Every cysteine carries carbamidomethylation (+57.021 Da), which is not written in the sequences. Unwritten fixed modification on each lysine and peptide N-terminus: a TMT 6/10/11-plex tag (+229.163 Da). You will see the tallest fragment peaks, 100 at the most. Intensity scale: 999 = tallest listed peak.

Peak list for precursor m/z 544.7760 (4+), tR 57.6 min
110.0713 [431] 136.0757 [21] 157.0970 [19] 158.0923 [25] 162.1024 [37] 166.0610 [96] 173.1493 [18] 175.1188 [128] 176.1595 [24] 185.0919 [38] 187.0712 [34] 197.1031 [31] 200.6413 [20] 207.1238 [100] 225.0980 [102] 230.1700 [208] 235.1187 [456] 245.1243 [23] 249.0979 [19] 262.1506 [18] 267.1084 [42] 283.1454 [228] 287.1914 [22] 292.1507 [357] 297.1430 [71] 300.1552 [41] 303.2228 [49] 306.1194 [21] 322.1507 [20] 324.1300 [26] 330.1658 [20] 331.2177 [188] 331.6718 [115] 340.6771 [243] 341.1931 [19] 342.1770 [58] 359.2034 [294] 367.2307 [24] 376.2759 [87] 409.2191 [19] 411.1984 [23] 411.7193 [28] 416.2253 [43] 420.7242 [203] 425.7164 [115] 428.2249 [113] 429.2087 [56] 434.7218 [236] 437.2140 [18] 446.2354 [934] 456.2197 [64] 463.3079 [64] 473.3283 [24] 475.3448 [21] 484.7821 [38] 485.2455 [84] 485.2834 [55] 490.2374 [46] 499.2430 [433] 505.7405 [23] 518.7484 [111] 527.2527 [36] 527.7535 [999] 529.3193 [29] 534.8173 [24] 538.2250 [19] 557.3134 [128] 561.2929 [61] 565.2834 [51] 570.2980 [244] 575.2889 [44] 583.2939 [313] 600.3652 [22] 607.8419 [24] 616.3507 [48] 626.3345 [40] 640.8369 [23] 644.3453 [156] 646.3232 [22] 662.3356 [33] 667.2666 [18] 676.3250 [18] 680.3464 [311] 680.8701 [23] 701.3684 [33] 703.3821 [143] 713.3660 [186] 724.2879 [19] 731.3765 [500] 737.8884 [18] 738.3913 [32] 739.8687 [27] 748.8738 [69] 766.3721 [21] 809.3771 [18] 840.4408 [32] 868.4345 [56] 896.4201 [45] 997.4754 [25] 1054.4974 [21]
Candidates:
* TPESSHEGLITDPHSPSR, probability 99%
Modified residues: only the fixed ones
Molecular formula: C89[13C]4H147N26[15N]O33
Calculated monoisotopic mass: 2175.0759 Da
Precursor mass error: -0.5 ppm
Matched intensity: 84%
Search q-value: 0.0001
Observed mass: 2175.075 Da
Order not shown by the fragments: P2-E3, T11-D12
Ions assigned: y1 = 175.1188, y2 = 262.1506, y3 = 359.2034, y4 = 446.2354, y5 = 583.2939, y5^2 = 292.1507, y6 = 680.3464, y6^2 = 340.6771, y8 = 896.4201, b1 = 331.2177, b3 = 557.3134, b4 = 644.3453, b5 = 731.3765, b6 = 868.4345, b6^2 = 434.7218, b7 = 997.4754, b7^2 = 499.2430, b8 = 1054.4974, b8^2 = 527.7535, b10^2 = 640.8369, b12^2 = 748.8738, y1-17 = 158.0923, y2-17 = 245.1243, y3-18 = 341.1931, y3-17 = 342.1770, y4-18 = 428.2249, y4-17 = 429.2087, y5-18 = 565.2834, y5-18^2 = 283.1454, y6-18 = 662.3356, y6-18^2 = 331.6718, y12-17^2 = 646.3232, b4-18 = 626.3345, b5-18 = 713.3660, b6-18^2 = 425.7164, b7-18^2 = 490.2374, b8-18^2 = 518.7484, b9-18^2 = 575.2889, b12-18^2 = 739.8687, a1 = 303.2228, a3 = 529.3193, a4 = 616.3507, a5 = 703.3821, a6 = 840.4408, internal SP-28 = 157.0970, internal SP = 185.0919, internal EG = 187.0712, internal SH-28 = 197.1031, internal PH-28 = 207.1238, internal SH = 225.0980, internal PH = 235.1187, internal HE-18 = 249.0979, internal HE = 267.1084, internal EGL = 300.1552, internal HEG-18 = 306.1194, internal PHS = 322.1507, internal HEG = 324.1300, internal ITD = 330.1658, internal HEGL = 437.2140, internal PESSH = 538.2250, internal PESSHE = 667.2666, imm(H) = 110.0713, intact tag = 230.1700

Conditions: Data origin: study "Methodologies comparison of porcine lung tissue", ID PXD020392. The sample was obtained from Sus scrofa domesticus. Recorded for this sample: material: lung tissue; tmt mix: control and hydrogen sulfide inhalation lung samples; fraction: fraction 4. Digestion enzyme: trypsin. These are HCD spectra acquired on Orbitrap Fusion Lumos.